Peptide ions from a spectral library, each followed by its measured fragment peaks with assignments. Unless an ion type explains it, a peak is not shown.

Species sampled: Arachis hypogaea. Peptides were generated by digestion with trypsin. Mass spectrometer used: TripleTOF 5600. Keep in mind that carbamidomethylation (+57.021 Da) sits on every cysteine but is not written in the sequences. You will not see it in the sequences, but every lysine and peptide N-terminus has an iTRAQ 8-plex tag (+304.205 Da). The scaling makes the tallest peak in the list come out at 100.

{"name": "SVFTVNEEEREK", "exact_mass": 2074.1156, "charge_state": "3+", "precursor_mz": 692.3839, "peak_list": [[2075.134, 100, "parent"], [392.243, 17, "b1"], [451.318, 11, "y1"], [491.311, 11, "b2"], [638.380, 7, "b3"], [1437.768, 6, "y9"], [1584.821, 6, "y10"], [719.391, 6, "y9 2+"], [721.408, 5, "b4-H2O"], [865.518, 5, "y4"], [562.356, 4, "y2-H2O"], [580.365, 4, "y2"], [473.302, 4, "b2-H2O"], [736.464, 3, "y3"]]}
Assignment confidence: very high, 99%

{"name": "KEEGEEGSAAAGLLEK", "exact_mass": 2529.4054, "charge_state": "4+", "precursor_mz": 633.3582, "peak_list": [[451.318, 100, "y1"], [1525.791, 56, "b9"], [580.362, 42, "y2"], [727.875, 31, "b8 2+"], [1596.834, 30, "b10"], [693.450, 27, "y3"], [718.881, 27, "b8-H2O 2+"], [1724.902, 24, "b12"], [1181.664, 23, "b5"], [1507.782, 19, "b9-H2O"], [1454.781, 17, "b8"], [1667.870, 16, "b11"], [1437.736, 16, "b8-NH3"], [737.515, 14, "b1"], [1426.760, 12, "a8"], [995.596, 11, "b3"], [655.865, 11, "b6 2+"], [562.359, 10, "y2-H2O"], [684.359, 9, "b7 2+"], [866.563, 7, "b2"], [1578.820, 6, "b10-H2O"]]}
Assignment confidence: very high, 99%